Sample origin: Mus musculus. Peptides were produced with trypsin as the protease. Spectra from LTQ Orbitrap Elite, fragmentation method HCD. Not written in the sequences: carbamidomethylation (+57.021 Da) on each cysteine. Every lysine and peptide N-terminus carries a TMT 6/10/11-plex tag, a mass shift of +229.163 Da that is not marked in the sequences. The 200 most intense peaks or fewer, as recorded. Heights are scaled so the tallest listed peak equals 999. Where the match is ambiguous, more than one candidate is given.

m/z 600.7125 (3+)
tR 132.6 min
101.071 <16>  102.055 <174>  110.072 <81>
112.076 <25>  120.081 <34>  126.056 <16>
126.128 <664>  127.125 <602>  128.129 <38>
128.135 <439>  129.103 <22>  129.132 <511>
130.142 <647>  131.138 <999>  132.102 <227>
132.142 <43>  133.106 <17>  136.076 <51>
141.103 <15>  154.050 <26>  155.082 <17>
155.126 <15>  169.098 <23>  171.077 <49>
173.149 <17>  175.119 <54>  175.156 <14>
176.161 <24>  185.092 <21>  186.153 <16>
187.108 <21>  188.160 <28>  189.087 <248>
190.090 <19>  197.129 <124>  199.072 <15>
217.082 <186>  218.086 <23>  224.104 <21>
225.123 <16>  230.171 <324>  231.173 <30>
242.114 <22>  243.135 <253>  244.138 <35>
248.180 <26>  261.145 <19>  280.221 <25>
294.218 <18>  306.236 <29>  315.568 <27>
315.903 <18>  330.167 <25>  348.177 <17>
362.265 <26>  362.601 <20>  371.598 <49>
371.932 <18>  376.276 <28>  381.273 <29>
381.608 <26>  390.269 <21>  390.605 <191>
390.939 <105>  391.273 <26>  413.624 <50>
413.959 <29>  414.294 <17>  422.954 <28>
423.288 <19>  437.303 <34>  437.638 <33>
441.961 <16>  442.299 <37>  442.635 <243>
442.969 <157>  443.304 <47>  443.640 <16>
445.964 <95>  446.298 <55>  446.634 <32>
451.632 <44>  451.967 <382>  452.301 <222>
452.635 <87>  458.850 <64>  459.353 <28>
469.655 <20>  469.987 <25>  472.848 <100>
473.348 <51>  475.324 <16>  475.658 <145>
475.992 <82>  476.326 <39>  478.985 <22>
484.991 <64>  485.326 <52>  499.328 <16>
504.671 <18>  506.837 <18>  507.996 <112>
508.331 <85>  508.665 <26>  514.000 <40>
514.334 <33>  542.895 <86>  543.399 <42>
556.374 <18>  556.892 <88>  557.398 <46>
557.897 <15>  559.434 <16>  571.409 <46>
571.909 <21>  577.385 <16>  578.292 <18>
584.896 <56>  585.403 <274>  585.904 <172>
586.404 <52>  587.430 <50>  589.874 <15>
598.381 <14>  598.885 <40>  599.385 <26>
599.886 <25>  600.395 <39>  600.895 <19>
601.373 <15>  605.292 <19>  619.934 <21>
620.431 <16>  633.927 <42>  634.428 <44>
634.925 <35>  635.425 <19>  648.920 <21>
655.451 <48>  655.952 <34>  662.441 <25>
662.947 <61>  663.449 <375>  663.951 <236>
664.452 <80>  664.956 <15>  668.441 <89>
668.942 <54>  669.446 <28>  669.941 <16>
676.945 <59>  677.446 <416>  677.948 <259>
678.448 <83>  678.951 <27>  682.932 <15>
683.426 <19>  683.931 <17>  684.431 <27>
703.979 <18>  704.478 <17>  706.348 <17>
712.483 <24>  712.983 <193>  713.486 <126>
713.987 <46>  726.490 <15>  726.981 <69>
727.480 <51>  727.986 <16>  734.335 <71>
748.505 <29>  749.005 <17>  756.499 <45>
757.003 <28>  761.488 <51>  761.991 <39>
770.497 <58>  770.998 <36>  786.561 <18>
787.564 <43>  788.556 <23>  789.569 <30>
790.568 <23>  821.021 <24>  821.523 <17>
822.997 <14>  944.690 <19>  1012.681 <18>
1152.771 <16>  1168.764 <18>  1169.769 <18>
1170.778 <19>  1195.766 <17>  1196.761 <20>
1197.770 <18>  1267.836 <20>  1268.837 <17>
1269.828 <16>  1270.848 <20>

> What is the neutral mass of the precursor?
It is 1799.116 Da, since (m/z − 1.00728) × 3 gives that value.

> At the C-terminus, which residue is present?
L/I = leucine or isoleucine.

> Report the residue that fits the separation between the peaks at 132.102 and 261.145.
Observed 129.043, residue mass 129.043, matched to glutamate (E).

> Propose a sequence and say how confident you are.
KKPAGPSVSEL
Probability: 0.99

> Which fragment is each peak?
132.102 → y1
261.145 → y2
348.177 → y3
587.430 → b1
294.218 → b1²⁺
944.690 → b2
472.848 → b2²⁺
556.892 → b4²⁺
585.403 → b5²⁺
633.927 → b6²⁺
677.446 → b7²⁺
726.981 → b8²⁺
770.497 → b9²⁺
243.135 → y2-H2O
330.167 → y3-H2O
1152.771 → b5-NH3
668.441 → b7-H2O²⁺
761.488 → b9-H2O²⁺
559.434 → a1
224.104 → internal GPS-H2O
242.114 → internal GPS
102.055 → Imm-E
230.171 → whole tag
126.128 → tag reporter
127.125 → tag reporter
128.129 → tag reporter
128.135 → tag reporter
129.132 → tag reporter
130.142 → tag reporter
131.138 → tag reporter
132.142 → tag reporter M+1
133.106 → y1 M+1
231.173 → whole tag M+1
244.138 → y2-H2O M+1
473.348 → b2²⁺ M+1
557.398 → b4²⁺ M+1
557.897 → b4²⁺ M+2
585.904 → b5²⁺ M+1
586.404 → b5²⁺ M+2
634.428 → b6²⁺ M+1
634.925 → b6²⁺ M+2
635.425 → b6²⁺ M+3
668.942 → b7-H2O²⁺ M+1
669.446 → b7-H2O²⁺ M+2
677.948 → b7²⁺ M+1
678.448 → b7²⁺ M+2
678.951 → b7²⁺ M+3
727.480 → b8²⁺ M+1
727.986 → b8²⁺ M+2
761.991 → b9-H2O²⁺ M+1
770.998 → b9²⁺ M+1

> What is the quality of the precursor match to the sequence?
m/z (calc) = 600.7114; error = +1.7 ppm.